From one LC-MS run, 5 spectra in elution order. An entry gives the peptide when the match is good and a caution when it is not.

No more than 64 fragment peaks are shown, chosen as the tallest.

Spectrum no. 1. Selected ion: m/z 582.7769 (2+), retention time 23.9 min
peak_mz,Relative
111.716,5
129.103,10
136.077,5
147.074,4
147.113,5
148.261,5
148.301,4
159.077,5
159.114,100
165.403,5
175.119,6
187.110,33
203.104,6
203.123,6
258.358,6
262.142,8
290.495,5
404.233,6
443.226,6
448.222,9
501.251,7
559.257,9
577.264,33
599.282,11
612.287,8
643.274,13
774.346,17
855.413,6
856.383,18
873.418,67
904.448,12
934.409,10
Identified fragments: no assignments
Peptide call: none found

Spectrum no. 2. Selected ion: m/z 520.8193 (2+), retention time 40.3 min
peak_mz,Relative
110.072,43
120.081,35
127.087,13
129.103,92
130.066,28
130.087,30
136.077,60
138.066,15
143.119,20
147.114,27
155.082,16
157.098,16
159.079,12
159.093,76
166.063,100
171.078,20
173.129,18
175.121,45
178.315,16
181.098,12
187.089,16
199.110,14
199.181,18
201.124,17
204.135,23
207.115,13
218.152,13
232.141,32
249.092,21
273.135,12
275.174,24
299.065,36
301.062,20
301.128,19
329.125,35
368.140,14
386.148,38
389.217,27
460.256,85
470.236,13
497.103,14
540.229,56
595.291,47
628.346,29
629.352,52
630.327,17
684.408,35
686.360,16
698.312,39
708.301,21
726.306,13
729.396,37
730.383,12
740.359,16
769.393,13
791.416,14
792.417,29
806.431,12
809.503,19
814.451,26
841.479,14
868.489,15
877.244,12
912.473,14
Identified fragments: 175.121 -> y1; 232.141 -> y2; 684.408 -> y6; 201.124 -> b2; 809.503 -> b7; 275.174 -> b5-18^2+; 173.129 -> a2
Peptide call: SIRPLLEGR, 45%; alternatively another sequence or form, 55%

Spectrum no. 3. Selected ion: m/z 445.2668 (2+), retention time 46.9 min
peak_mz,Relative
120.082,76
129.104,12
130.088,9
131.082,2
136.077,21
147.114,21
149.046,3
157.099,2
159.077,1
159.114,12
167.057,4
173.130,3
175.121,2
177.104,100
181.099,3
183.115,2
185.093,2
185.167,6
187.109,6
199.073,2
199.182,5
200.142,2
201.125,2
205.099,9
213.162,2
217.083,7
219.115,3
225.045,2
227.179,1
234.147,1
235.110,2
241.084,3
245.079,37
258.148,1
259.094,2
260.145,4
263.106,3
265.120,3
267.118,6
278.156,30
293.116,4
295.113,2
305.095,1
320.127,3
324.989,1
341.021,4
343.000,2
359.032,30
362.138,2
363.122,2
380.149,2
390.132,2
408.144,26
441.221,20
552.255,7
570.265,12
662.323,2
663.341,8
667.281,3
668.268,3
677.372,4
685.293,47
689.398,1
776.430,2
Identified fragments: no assignments
Peptide call: unknown

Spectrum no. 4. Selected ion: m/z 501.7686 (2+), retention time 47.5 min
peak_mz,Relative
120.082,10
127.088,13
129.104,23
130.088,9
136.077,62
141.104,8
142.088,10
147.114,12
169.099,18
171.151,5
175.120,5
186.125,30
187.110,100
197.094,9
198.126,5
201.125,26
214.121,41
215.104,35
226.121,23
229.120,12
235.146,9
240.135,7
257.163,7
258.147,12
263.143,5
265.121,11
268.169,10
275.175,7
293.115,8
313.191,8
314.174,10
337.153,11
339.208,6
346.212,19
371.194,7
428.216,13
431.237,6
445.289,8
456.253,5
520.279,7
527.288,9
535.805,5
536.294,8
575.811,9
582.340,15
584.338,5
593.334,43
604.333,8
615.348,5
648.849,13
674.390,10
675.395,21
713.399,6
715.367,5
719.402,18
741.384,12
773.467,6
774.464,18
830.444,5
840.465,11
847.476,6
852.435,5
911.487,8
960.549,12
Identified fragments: 175.120 -> y1; 674.390 -> y6; 428.216 -> b4; 741.384 -> b7
Peptide call: QAEVELASR, 25%; alternatively C[+57.0215]RELPAQK as its M+1 isotope, 5%; alternatively another sequence or form, 70%

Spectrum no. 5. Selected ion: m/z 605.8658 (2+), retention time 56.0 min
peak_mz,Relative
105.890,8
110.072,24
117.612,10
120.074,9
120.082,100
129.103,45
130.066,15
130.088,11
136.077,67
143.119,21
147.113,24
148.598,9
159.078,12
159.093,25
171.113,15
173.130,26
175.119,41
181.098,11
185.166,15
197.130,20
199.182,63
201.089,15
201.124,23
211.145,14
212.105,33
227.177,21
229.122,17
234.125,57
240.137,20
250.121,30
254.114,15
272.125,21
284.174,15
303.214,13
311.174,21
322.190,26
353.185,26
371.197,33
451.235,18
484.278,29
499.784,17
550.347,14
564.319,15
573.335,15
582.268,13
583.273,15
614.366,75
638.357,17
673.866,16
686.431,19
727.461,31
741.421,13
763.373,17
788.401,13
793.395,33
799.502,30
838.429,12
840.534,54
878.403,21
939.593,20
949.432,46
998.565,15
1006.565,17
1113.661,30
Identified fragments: no assignments
Peptide call: unknown

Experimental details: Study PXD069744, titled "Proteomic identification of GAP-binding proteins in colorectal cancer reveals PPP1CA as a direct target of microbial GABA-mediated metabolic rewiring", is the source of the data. Sample origin: Homo sapiens. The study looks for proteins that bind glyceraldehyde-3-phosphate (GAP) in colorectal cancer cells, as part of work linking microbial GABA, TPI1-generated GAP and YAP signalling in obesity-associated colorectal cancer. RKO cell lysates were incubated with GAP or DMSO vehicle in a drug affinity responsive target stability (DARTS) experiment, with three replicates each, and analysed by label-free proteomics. Conditions of this sample: strain: RKO; material: cell lysate; health: colorectal cancer; treatment: vehicle (DMSO). The peptides come from proteins digested with trypsin. Spectra were acquired by HCD fragmentation; the instrument was Orbitrap Fusion Lumos.